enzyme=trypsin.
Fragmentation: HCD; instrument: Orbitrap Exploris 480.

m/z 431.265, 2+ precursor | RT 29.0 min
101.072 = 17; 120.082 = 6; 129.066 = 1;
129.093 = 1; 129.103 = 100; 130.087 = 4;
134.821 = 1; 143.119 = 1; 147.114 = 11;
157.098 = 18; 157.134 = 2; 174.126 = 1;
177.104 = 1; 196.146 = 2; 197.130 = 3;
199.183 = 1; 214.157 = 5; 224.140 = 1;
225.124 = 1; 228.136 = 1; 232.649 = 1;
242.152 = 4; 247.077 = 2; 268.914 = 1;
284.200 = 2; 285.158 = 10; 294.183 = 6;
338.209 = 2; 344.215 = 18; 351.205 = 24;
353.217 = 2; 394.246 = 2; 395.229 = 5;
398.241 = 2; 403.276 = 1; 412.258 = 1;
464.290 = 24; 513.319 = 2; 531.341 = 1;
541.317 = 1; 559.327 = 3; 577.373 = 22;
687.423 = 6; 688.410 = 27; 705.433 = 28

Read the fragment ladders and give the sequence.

A precursor at m/z 431.265 with charge 2+ means a neutral mass of 860.515 Da.

For the y series, read from the C-terminus and start from water plus a proton (19.018):
y1 147.114: +128.096 = K
y2 294.183: +147.069 = F
y3 351.205: +57.022 = G
y4 464.290: +113.085 = L/I
y5 577.373: +113.083 = L/I
y6 705.433: +128.060 = Q
Last y ion to MH+: 156.09 = possibly R, or G + V

b ions: N-terminus first, starting mass one proton (1.007):
b 157.098: +156.091 = possibly R, or G + V
b 285.158: +128.060 = Q
b 398.241: +113.083 = L/I

The steps fix <gap 156.091>QLLGFK, where a mass stands for residues that they leave open. Leu and Ile weigh the same, so both are written L.

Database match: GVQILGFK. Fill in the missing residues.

GV accounts for the 156.091 gap (calc. 156.090).
The whole peptide comes to 860.512 Da, against 860.515 measured.

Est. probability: 99%
Fragment matches:
147.114: y1
294.183: y2
351.205: y3
464.290: y4
232.649: y4²⁺
577.373: y5
705.433: y6
353.217: y6²⁺
157.098: b2
285.158: b3
398.241: b4
130.087: y1-NH3
688.410: y6-NH3
129.103: a2
214.157: int. QI-CO
228.136: int. VQ
242.152: int. QI
284.200: int. ILG
412.258: int. QILG
101.072: immonium Q
120.082: immonium F